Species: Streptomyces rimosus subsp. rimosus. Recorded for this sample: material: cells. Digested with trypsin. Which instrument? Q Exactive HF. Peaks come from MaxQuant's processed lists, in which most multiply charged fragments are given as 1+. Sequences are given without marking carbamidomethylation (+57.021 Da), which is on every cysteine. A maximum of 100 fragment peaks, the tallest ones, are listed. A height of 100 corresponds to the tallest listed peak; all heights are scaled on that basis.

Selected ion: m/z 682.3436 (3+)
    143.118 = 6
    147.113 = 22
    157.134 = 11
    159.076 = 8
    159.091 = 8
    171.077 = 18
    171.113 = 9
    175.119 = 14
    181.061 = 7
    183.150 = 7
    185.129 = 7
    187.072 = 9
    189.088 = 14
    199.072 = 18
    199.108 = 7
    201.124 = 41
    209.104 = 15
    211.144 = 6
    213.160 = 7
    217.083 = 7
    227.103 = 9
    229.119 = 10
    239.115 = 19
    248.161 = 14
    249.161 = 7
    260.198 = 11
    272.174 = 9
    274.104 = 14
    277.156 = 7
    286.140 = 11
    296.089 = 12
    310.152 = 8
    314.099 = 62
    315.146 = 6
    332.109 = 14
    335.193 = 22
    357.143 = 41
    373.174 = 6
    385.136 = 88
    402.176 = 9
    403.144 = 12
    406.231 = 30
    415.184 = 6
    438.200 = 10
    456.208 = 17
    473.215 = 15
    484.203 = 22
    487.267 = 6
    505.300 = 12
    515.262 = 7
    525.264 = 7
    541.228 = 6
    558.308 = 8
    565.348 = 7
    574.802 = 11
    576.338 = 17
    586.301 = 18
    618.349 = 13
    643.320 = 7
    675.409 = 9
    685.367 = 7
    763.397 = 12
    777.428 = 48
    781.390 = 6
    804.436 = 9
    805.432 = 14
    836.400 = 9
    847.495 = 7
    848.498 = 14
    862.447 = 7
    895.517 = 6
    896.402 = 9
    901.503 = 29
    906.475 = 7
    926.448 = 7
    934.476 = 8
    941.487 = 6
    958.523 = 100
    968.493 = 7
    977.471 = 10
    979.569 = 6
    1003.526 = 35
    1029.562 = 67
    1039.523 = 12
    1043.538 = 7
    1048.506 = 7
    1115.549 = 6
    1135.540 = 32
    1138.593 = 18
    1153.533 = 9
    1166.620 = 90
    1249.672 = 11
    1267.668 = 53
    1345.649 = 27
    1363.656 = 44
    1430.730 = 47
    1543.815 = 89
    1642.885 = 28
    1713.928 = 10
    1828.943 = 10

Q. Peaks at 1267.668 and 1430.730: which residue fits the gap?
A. The peaks are 163.062 apart, matching tyrosine (Y) with residue mass 163.063.

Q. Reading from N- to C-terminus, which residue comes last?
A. Lysine [K].

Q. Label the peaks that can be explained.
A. 143.118 (int AV-CO), 147.113 (y1), 159.076 (int AS), 171.113 (int AV), 187.072 (int DA), 189.088 (a2), 199.072 (b2-H2O), 199.108 (int PE-CO), 201.124 (int EV-CO), 209.104 (int HA), 213.160 (int VL), 217.083 (b2), 227.103 (int PE), 229.119 (int EV), 239.115 (int TH), 248.161 (y2), 249.161 (int LY-CO), 274.104 (int SDA), 277.156 (int LY), 286.140 (int DAV), 310.152 (int THA), 314.099 (b3-H2O), 332.109 (b3), 335.193 (y3), 373.174 (int SDAV), 385.136 (b4-H2O), 402.176 (int YTH), 403.144 (b4), 406.231 (y4), 473.215 (int YTHA), 484.203 (b5-H2O), 505.300 (y5), 515.262 (int LYTH), 576.338 (y6), 675.409 (y7), 901.503 (y9), 958.523 (y10), 1029.562 (y11), 1166.620 (y12), 1267.668 (y13), 1430.730 (y14), 1543.815 (y15), 1642.885 (y16), 1713.928 (y17), 1828.943 (y18)

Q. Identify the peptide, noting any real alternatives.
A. {"ESDAVLYTHAGPEVAVASTK": 0.99}

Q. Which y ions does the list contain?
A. y1, y2, y3, y4, y5, y6, y7, y9, y10, y11, y12, y13, y14, y15, y16, y17 and y18.

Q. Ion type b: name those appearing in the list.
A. b2, b3 and b4.

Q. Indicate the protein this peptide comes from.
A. Glutamine--fructose-6-phosphate aminotransferase [isomerizing] (glmS3, A0ABY3Z585), residues 386 to 405.

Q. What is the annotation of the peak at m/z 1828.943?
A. m/z 1828.943 = y18; the last 18 residues (DAVLYTHAGPEVAVASTK), charge 1+.